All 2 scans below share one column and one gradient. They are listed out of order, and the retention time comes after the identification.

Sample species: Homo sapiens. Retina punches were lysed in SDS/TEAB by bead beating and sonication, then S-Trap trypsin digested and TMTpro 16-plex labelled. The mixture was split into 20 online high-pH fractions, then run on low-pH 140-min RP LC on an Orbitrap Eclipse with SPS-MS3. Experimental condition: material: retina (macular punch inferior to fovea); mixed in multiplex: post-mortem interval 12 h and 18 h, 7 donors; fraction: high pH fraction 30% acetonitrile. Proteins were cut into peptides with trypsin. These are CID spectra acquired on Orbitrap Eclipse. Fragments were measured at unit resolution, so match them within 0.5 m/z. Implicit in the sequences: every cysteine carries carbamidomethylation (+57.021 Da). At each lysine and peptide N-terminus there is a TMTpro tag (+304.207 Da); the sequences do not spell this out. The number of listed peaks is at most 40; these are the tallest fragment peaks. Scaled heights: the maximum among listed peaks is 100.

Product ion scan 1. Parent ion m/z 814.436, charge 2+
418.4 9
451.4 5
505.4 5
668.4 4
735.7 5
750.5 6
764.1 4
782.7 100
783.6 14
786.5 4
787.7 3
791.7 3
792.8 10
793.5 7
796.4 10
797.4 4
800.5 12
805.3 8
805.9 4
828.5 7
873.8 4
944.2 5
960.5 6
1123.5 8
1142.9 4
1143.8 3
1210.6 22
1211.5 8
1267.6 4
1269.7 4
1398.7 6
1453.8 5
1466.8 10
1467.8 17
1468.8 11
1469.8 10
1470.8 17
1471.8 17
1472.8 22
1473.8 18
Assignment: LSYCPGMGVALR
Assignment confidence: 0.99
Peaks accounted for:
418.4 9 b1
451.4 5 unknown
505.4 5 b2
668.4 4 b3
735.7 5 unknown
750.5 6 unknown
764.1 4 unknown
782.7 100 unknown
783.6 14 unknown
786.5 4 unknown
787.7 3 unknown
791.7 3 unknown
792.8 10 unknown
793.5 7 unknown
796.4 10 unknown
797.4 4 unknown
800.5 12 y8
805.3 8 precursor-H2O++
805.9 4 unknown
828.5 7 b4
873.8 4 unknown
944.2 5 unknown
960.5 6 y9
1123.5 8 y10
1142.9 4 unknown
1143.8 3 unknown
1210.6 22 y11
1211.5 8 y11 isotope
1267.6 4 unknown
1269.7 4 b9
1398.7 6 unknown
1453.8 5 b11
1466.8 10 unknown
1467.8 17 unknown
1468.8 11 unknown
1469.8 10 unknown
1470.8 17 unknown
1471.8 17 unknown
1472.8 22 unknown
1473.8 18 unknown
Eluted at 63.6 min

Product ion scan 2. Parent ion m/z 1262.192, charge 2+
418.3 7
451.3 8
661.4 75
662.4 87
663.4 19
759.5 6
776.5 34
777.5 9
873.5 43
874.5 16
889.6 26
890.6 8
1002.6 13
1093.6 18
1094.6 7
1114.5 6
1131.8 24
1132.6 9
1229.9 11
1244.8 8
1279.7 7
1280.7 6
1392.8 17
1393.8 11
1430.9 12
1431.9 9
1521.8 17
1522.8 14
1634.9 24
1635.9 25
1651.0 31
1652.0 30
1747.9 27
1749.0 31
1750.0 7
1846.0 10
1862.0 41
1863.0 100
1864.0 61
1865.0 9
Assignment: IQDPDGYWIEILNPNK
Assignment confidence: 0.99
Peaks accounted for:
418.3 7 b1
451.3 8 y1
661.4 75 b3
662.4 87 y3
663.4 19 y3 isotope
759.5 6 y4-NH3
776.5 34 y4
777.5 9 y4 isotope
873.5 43 b5
874.5 16 b5 isotope
889.6 26 y5
890.6 8 y5 isotope
1002.6 13 y6
1093.6 18 b7
1094.6 7 b7 isotope
1114.5 6 unknown
1131.8 24 y7
1132.6 9 y7 isotope
1229.9 11 unknown
1244.8 8 y8
1279.7 7 b8
1280.7 6 b8 isotope
1392.8 17 b9
1393.8 11 b9 isotope
1430.9 12 y9
1431.9 9 y9 isotope
1521.8 17 b10
1522.8 14 b10 isotope
1634.9 24 b11
1635.9 25 b11 isotope
1651.0 31 y11
1652.0 30 y11 isotope
1747.9 27 b12
1749.0 31 b12 isotope
1750.0 7 unknown
1846.0 10 y13-NH3
1862.0 41 b13
1863.0 100 y13
1864.0 61 y13 isotope
1865.0 9 unknown
Eluted at 94.8 min